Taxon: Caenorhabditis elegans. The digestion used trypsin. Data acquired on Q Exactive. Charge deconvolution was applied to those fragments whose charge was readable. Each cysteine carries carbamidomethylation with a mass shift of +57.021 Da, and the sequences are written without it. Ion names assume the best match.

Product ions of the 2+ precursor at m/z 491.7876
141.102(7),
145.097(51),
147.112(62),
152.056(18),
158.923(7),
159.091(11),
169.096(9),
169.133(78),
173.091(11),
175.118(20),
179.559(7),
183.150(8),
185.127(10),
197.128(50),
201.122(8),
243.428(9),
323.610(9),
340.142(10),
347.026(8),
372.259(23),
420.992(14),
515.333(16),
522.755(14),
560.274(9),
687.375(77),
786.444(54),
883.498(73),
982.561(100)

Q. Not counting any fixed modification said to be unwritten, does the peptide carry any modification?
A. No, there is none to report.

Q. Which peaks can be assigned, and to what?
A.
175.118 y1
515.333 y5
687.375 y7
786.444 y8
883.498 y9
197.128 b2
169.133 a2
982.561 prec

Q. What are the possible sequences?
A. VPVGDGLLGR
How sure: 99%

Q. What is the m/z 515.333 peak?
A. The signal at m/z 515.333 is annotated y5: the last 5 residues (GLLGR), charge 1+.